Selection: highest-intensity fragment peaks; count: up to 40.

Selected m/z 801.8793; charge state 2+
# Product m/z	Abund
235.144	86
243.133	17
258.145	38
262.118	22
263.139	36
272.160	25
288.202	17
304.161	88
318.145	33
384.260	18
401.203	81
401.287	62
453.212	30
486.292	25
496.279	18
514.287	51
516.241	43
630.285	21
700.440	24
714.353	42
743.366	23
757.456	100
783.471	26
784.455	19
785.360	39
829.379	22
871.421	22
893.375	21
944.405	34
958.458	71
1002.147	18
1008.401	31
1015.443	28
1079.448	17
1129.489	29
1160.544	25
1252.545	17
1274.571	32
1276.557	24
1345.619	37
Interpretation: SAVANW[Oxidation]SQLNPDER
Conf.: 0.90
Modifications: oxidation on W6; Monoisotopic mass: 1601.7434 Da; Precursor error: +0.4 ppm; Share of listed intensity explained: 28%; Bonds covered: 9 of 13; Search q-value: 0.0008; Species: Chlorobaculum tepidum; Residues the ladder does not order: S1-V3, P11-D12, E13-R14
Fragment annotation: b3 at 258.145; y2 at 304.161; y4 at 516.241; y5 at 630.285; y6 at 743.366; y7 at 871.421; y8 at 958.458; y9 at 1160.544; y10 at 1274.571; y11 at 1345.619

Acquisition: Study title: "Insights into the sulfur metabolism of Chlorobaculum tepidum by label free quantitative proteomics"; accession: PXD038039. Sample species: Chlorobaculum tepidum TLS. The sample: material: whole cell lysate; time: 20 hours post incubation. Digestion enzyme: trypsin. Fragmentation by HCD.